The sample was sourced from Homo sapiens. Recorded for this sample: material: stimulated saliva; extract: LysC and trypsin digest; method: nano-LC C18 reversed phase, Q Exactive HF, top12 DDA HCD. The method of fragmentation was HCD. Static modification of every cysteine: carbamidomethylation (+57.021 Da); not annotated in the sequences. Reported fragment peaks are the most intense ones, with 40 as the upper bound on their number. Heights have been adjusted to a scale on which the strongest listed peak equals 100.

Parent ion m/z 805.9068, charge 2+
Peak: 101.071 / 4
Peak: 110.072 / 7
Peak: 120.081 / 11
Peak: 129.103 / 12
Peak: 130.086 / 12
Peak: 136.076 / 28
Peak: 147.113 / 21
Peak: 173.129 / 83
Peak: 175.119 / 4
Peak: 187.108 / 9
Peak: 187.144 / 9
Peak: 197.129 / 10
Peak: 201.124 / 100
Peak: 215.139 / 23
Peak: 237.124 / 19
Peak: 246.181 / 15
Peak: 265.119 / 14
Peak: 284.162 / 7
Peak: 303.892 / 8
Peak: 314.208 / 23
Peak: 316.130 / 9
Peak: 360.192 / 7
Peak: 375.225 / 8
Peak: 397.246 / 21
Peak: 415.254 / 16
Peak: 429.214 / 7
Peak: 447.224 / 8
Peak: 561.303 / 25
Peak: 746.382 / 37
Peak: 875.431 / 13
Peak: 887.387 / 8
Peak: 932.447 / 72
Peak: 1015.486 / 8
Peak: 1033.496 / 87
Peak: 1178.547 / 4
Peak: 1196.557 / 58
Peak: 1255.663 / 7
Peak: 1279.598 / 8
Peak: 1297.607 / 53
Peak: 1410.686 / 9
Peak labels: 147.113 y1 | 246.181 y2 | 375.225 y3 | 561.303 y4 | 746.382 y6 | 875.431 y7 | 932.447 y8 | 1033.496 y9 | 1196.557 y10 | 1297.607 y11 | 1410.686 y12 | 201.124 b2 | 314.208 b3 | 415.254 b4 | 129.103 y1-H2O | 130.086 y1-NH3 | 429.214 y7-H2O++ | 1015.486 y9-H2O | 1178.547 y10-H2O | 1279.598 y11-H2O | 397.246 b4-H2O | 173.129 a2 | 187.144 int LT-CO | 197.129 int LT-H2O | 215.139 int LT | 237.124 int TY-CO | 265.119 int TY | 316.130 int WE | 101.071 imm. Q | 136.076 imm. Y
Peptide candidates: {"SLLTYTGEGQWEVK": "99%"}
Chemical formula: C73H111N17O24
Calculated monoisotopic mass: 1609.7988 Da
Precursor error: +0.2 ppm
Species: Homo sapiens
Precursor neutral mass: 1609.799 Da